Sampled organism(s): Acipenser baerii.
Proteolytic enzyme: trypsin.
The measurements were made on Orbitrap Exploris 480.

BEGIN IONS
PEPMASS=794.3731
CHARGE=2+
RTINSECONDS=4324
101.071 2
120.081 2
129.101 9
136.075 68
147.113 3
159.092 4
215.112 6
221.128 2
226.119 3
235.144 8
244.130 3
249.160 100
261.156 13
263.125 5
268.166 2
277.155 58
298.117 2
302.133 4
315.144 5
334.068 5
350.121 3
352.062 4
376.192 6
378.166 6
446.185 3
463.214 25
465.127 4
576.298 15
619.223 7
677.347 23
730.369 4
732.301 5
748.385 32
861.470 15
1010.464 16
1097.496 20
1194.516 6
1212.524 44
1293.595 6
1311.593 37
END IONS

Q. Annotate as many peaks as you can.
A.
mz,ion
129.10,y1-H2O
136.08,imm(Y)
147.11,y1
244.13,y2-NH3
249.16,a2
261.16,y2
277.16,b2
302.13,internal VDS
350.12,internal SC[Methylthio]I
352.06,internal DSC[Methylthio]
378.17,internal YVD
446.19,y4-NH3
463.21,y4
576.30,y5
677.35,y6
730.37,y7-H2O
748.39,y7
861.47,y8
1010.46,y9
1097.50,y10
1194.52,y11-H2O
1212.52,y11
1311.59,y12

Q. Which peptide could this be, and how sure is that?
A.
* LYVDSC[Methylthio]IATLSDNK (prob. 99%)

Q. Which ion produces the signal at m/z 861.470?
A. m/z 861.470: y8, the last 8 residues (IATLSDNK), charge 1+.

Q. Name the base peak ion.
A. Ion: a2. m/z: 249.160. Corresponds to the first 2 residues (LY), charge 1+, minus CO.

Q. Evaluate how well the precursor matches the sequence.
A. From the calculated m/z, 794.3733, an error of -0.2 ppm follows.